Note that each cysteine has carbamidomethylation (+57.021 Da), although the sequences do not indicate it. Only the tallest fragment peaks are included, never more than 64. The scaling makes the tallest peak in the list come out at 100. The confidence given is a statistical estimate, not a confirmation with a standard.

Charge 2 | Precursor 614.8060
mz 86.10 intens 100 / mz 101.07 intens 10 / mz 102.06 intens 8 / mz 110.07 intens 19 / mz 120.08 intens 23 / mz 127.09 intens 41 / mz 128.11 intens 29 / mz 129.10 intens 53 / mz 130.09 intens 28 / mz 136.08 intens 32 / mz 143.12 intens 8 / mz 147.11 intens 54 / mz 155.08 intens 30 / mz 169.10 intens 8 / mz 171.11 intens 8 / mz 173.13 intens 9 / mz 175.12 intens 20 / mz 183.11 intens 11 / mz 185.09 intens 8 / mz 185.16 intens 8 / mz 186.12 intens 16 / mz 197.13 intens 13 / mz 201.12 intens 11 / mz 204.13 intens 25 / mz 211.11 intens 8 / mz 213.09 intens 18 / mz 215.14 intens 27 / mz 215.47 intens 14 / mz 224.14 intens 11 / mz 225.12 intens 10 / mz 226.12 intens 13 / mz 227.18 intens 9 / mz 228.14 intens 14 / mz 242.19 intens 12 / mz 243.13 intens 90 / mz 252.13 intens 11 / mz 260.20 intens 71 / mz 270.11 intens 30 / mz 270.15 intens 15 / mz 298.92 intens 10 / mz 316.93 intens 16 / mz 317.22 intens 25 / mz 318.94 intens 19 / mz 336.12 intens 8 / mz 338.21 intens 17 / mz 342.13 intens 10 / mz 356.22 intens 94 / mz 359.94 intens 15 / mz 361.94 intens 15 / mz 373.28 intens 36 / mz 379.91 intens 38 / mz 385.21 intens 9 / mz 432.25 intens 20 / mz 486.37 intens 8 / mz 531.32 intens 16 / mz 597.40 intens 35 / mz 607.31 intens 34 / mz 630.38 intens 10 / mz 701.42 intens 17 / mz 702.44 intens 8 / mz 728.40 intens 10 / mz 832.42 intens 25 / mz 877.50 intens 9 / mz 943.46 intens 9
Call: GPDEEAVVDLGK
P(correct): 0.99
Other contenders: none
Chemical formula: C52H85N13O21 | Error: -0.7 ppm | From protein: Sodium bicarbonate cotransporter 3 (SLC4A7, Q9Y6M7) | Protein positions: 12-23 | Taxon: Homo sapiens
Fragment assignments:
mz 86.10 intens 100 (L/I immonium) / mz 101.07 intens 10 (unassigned) / mz 102.06 intens 8 (E immonium) / mz 110.07 intens 19 (unassigned) / mz 120.08 intens 23 (unassigned) / mz 127.09 intens 41 (a_2) / mz 128.11 intens 29 (unassigned) / mz 129.10 intens 53 (y_1-H2O) / mz 130.09 intens 28 (y_1-NH3) / mz 136.08 intens 32 (unassigned) / mz 143.12 intens 8 (unassigned) / mz 147.11 intens 54 (y_1) / mz 155.08 intens 30 (b_2) / mz 169.10 intens 8 (unassigned) / mz 171.11 intens 8 (unassigned) / mz 173.13 intens 9 (unassigned) / mz 175.12 intens 20 (unassigned) / mz 183.11 intens 11 (unassigned) / mz 185.09 intens 8 (unassigned) / mz 185.16 intens 8 (unassigned) / mz 186.12 intens 16 (y_2-H2O) / mz 197.13 intens 13 (unassigned) / mz 201.12 intens 11 (unassigned) / mz 204.13 intens 25 (y_2) / mz 211.11 intens 8 (unassigned) / mz 213.09 intens 18 (unassigned) / mz 215.14 intens 27 (unassigned) / mz 215.47 intens 14 (unassigned) / mz 224.14 intens 11 (unassigned) / mz 225.12 intens 10 (unassigned) / mz 226.12 intens 13 (unassigned) / mz 227.18 intens 9 (unassigned) / mz 228.14 intens 14 (unassigned) / mz 242.19 intens 12 (unassigned) / mz 243.13 intens 90 (unassigned) / mz 252.13 intens 11 (unassigned) / mz 260.20 intens 71 (unassigned) / mz 270.11 intens 30 (b_3) / mz 270.15 intens 15 (unassigned) / mz 298.92 intens 10 (unassigned) / mz 316.93 intens 16 (unassigned) / mz 317.22 intens 25 (y_3) / mz 318.94 intens 19 (unassigned) / mz 336.12 intens 8 (unassigned) / mz 338.21 intens 17 (unassigned) / mz 342.13 intens 10 (internal PDE) / mz 356.22 intens 94 (unassigned) / mz 359.94 intens 15 (unassigned) / mz 361.94 intens 15 (unassigned) / mz 373.28 intens 36 (unassigned) / mz 379.91 intens 38 (unassigned) / mz 385.21 intens 9 (internal AVVD) / mz 432.25 intens 20 (y_4) / mz 486.37 intens 8 (unassigned) / mz 531.32 intens 16 (y_5) / mz 597.40 intens 35 (unassigned) / mz 607.31 intens 34 (unassigned) / mz 630.38 intens 10 (y_6) / mz 701.42 intens 17 (y_7) / mz 702.44 intens 8 (unassigned) / mz 728.40 intens 10 (unassigned) / mz 832.42 intens 25 (unassigned) / mz 877.50 intens 9 (unassigned) / mz 943.46 intens 9 (unassigned)

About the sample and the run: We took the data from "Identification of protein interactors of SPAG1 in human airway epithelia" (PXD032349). Source species: Homo sapiens. The enzyme used for digestion was trypsin. Fragment spectra were generated by HCD and measured on Q Exactive HF.